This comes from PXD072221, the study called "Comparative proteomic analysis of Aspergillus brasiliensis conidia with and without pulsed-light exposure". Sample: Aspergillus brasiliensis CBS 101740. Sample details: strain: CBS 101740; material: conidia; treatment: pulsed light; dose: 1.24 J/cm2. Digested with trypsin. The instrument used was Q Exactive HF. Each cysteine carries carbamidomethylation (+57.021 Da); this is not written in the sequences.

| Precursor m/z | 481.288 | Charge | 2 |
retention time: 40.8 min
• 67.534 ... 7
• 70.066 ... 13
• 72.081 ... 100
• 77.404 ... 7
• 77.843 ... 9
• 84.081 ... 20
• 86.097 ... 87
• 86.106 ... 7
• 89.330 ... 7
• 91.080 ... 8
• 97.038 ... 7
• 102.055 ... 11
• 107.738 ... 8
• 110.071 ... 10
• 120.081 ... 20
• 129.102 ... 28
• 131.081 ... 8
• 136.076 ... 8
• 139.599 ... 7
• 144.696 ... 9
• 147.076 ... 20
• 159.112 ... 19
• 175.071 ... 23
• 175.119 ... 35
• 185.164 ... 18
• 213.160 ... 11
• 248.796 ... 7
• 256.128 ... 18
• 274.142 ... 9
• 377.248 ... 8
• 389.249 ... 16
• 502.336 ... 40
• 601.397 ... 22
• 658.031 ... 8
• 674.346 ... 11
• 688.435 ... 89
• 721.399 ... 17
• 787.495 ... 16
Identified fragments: y1+ +R = 175.119, y3+ +LT = 389.249, y4+ +L = 502.336, y5+ +V = 601.397, y6+ +S = 688.435, y7+ +V = 787.495, b2+ +SS = 175.071, b3+ +V = 274.142, b3-H2O+ = 256.128, a2+ = 147.076, int VL-CO = 185.164, int VL = 213.160, Imm-V = 72.081, Imm-L/I = 86.097
Ranking:
- SSVSVLLTR, secure, 99%
Elemental formula: C41H76N12O14
Backbone bonds with an ion: 6 of 8
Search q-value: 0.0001
Protein's organism: Aspergillus brasiliensis
Precursor neutral mass: 960.561 Da
Residues the ladder does not order: L7-T8